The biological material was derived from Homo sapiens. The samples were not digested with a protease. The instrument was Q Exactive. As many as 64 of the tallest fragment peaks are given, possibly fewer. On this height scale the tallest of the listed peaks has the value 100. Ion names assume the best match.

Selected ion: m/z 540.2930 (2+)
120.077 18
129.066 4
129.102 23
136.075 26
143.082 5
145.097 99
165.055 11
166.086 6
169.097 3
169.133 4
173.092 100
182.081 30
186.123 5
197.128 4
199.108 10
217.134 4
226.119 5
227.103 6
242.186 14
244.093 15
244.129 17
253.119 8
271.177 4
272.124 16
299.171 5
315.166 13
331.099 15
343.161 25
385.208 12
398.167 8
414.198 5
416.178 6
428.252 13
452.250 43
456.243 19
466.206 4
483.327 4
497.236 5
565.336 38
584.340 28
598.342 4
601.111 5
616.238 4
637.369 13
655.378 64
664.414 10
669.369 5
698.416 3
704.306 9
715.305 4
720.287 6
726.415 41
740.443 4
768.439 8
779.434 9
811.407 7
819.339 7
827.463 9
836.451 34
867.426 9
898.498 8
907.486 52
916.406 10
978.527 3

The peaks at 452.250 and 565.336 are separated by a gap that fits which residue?
gap=113.086; residue=leucine or isoleucine (L/I); residue mass=113.084

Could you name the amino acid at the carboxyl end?
Tyrosine, Y.

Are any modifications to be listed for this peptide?
No.

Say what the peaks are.
- 129.066: internal AG
- 136.075: immonium Y
- 143.082: internal AA
- 145.097: a2+
- 173.092: b2+
- 182.081: y1+
- 226.119: b3-H2O+
- 242.186: internal IK
- 244.093: internal AGD
- 244.129: b3+
- 253.119: y2+
- 271.177: internal KAA
- 272.124: internal GDV
- 343.161: internal AGDV
- 385.208: internal GDVI
- 398.167: b5-H2O+
- 416.178: b5+
- 452.250: y4+
- 497.236: b6-H2O+
- 565.336: y5+
- 779.434: y7+
- 827.463: b9+
- 836.451: y8+
- 898.498: b10+
- 907.486: y9+
- 978.527: y10+

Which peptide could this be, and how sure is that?
1. TAAGDVIKAAY, probability 99%

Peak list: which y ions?
y1, y2, y4, y5, y7, y8, y9 and y10.